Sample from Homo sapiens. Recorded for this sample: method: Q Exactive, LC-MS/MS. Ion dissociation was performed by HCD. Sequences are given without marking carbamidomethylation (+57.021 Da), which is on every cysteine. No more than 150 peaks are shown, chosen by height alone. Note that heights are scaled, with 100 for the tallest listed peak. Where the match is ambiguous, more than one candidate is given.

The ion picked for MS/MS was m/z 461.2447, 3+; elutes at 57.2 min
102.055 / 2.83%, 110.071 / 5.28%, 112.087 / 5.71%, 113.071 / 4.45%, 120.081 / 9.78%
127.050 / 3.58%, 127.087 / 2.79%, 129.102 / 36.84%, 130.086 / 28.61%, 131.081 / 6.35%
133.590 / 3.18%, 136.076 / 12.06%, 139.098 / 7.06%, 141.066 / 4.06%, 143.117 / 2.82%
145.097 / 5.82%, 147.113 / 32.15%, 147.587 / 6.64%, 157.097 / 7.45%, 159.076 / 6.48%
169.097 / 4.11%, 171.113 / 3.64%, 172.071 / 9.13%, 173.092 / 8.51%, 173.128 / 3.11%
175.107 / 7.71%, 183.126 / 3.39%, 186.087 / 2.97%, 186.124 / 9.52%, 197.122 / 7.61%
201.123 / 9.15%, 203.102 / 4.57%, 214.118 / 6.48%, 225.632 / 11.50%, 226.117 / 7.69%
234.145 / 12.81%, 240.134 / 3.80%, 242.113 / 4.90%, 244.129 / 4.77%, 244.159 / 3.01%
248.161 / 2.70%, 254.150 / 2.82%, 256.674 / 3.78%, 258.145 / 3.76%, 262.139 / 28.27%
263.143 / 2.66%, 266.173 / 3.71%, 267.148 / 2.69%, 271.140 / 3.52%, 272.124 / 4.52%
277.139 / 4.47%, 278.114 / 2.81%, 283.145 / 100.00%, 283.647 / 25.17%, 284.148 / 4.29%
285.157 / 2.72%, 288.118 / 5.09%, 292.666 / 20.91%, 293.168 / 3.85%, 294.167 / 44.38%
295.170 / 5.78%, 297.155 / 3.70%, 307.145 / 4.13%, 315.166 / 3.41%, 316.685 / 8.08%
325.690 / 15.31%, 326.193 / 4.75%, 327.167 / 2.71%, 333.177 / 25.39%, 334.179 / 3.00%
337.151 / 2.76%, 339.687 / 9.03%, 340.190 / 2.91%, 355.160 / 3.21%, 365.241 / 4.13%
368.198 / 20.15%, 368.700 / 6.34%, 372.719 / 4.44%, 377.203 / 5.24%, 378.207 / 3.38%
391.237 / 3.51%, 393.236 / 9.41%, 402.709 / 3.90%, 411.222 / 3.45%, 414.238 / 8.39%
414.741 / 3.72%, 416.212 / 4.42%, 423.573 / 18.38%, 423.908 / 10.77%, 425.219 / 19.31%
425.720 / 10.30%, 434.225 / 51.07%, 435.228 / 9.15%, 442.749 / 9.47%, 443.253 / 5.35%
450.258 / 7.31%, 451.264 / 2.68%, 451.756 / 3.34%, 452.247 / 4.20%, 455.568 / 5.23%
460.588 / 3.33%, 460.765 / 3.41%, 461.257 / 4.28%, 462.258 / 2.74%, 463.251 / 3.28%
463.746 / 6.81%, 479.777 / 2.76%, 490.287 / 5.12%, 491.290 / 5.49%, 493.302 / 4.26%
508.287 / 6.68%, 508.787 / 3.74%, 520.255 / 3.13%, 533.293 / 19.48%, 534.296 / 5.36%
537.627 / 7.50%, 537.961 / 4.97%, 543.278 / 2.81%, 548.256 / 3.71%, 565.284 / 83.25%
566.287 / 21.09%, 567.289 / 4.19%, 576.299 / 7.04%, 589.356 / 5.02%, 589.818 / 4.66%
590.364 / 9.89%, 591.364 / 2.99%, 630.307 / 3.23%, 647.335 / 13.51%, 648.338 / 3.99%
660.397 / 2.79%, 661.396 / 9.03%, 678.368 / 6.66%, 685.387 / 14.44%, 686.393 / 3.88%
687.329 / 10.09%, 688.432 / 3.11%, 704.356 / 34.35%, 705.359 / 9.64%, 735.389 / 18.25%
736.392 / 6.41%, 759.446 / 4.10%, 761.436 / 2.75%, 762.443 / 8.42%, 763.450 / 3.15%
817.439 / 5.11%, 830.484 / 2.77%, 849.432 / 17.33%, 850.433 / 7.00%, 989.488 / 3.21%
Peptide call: RHVGDLGNVTADK
Probability: 0.99
Formula: C57H96N20O20 | Calculated monoisotopic mass: 1380.7110 Da | Precursor mass error: +0.9 ppm | From protein: Superoxide dismutase [Cu-Zn] (SOD1, P00441) | Protein positions: 80-92 | Protein's organism: Homo sapiens | Order not shown by the fragments: R1-H2
Ion assignments: 147.11 is y1 | 262.14 is y2 | 333.18 is y3 | 434.23 is y4 | 533.29 is y5 | 267.15 is y5 2+ | 647.34 is y6 | 704.36 is y7 | 817.44 is y8 | 989.49 is y10 | 294.17 is b2 | 147.59 is b2 2+ | 393.24 is b3 | 197.12 is b3 2+ | 450.26 is b4 | 225.63 is b4 2+ | 565.28 is b5 | 283.15 is b5 2+ | 678.37 is b6 | 339.69 is b6 2+ | 735.39 is b7 | 368.20 is b7 2+ | 849.43 is b8 | 425.22 is b8 2+ | 129.10 is y1-H2O | 130.09 is y1-NH3 | 244.13 is y2-H2O | 315.17 is y3-H2O | 416.21 is y4-H2O | 258.15 is y5-H2O 2+ | 630.31 is y6-NH3 | 687.33 is y7-NH3 | 277.14 is b2-NH3 | 548.26 is b5-NH3 | 266.17 is a2 | 365.24 is a3 | 455.57 is precursor-NH3 3+ | 143.12 is internal LG-CO | 145.10 is internal TA-CO | 157.10 is internal VG | 171.11 is internal LG | 172.07 is internal GN | 173.09 is internal TA | 173.13 is internal VT-CO | 186.12 is internal NV-CO | 201.12 is internal VT | 214.12 is internal NV | 271.14 is internal GNV | 272.12 is internal VGD | 285.16 is internal LGN | 288.12 is internal TAD | 110.07 is imm(H) | 112.09 is imm(R-NH3) | 263.14 is y2 isotope | 283.65 is b5 2+ isotope | 284.15 is b5 2+ 2nd isotope | 295.17 is b2 isotope | 334.18 is y3 isotope | 340.19 is b6 2+ isotope | 368.70 is b7 2+ isotope | 425.72 is b8 2+ isotope | 435.23 is y4 isotope | 451.26 is b4 isotope | 534.30 is y5 isotope | 566.29 is b5 isotope | 567.29 is b5 2nd isotope | 648.34 is y6 isotope | 705.36 is y7 isotope | 736.39 is b7 isotope | 850.43 is b8 isotope